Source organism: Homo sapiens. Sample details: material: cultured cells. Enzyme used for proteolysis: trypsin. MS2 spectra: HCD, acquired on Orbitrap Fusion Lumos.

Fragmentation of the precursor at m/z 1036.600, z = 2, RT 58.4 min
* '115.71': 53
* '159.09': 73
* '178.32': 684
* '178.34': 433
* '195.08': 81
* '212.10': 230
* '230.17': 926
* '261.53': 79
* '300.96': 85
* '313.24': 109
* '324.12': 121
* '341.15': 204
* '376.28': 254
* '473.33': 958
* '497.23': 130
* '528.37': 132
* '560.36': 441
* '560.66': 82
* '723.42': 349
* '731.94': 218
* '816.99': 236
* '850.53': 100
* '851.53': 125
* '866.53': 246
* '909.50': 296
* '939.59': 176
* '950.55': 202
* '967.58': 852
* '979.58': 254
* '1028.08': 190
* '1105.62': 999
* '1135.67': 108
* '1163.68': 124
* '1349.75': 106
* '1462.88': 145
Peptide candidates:
* NPEVGLK[TMT6plex]PVWYSPK[TMT6plex] | secure, 99%
Mods: a TMT 6/10/11-plex tag on K7 and a TMT 6/10/11-plex tag on K14; Molecular formula: C93[13C]8H156N20[15N]2O24; Monoisotopic mass: 2071.1872 Da; Share of listed intensity explained: 77%; Bond coverage: 12 of 13; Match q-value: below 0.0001; Protein: Bifunctional glutamate/proline--tRNA ligase (EPRS1, P07814); Protein positions: 536-549; Neutral mass: 2071.185 Da; Order not shown by the fragments: P8-V9
Peak identities: [(159.09, "imm(W)"), (195.08, "b(2)-NH3"), (212.10, "b(2)"), (230.17, "cleaved tag"), (324.12, "b(3)-NH3"), (341.15, "b(3)"), (376.28, "y(1)"), (473.33, "y(2)"), (497.23, "b(5)"), (528.37, "internal GLK[TMT6plex]"), (560.36, "y(3)"), (723.42, "y(4)"), (731.94, "y(8)++"), (816.99, "y(10)++"), (866.53, "y(11)++"), (909.50, "y(5)"), (950.55, "b(7)-NH3"), (967.58, "b(7)"), (979.58, "y(13)++"), (1028.08, "p-NH3++"), (1105.62, "y(7)"), (1462.88, "y(8)")]